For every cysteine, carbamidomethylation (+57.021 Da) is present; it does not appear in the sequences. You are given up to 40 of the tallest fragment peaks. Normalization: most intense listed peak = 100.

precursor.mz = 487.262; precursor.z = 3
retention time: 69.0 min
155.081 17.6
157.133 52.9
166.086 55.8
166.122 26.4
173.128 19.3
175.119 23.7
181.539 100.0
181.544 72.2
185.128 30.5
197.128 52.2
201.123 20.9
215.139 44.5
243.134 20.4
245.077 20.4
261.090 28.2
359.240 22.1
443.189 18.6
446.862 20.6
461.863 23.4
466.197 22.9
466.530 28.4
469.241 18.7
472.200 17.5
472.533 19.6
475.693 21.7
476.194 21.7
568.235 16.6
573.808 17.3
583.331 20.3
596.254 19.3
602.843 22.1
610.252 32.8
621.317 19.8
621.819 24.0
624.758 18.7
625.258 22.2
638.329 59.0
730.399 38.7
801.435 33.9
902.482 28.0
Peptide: ALEMLTAFASHIR (very high, 99%)
Formula: C65H106N18O18S
Calculated mass: 1458.7653 Da
Share of listed intensity explained: 26%
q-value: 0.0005
Organism: Homo sapiens
Cleavage: one end was not made by the enzyme
Fragment assignments:
638.329,y11 2+
157.133,a2
730.399,y6
801.435,y7
185.128,b2
902.482,y8
175.119,y1
583.331,y5
573.808,y10 2+

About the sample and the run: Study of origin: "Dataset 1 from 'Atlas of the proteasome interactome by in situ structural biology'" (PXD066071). Sampled organism(s): Homo sapiens. The sample: treatment: in situ SDA crosslinking with UV; fraction: SEC fraction 9. enzyme=trypsin. Spectra from Orbitrap Eclipse.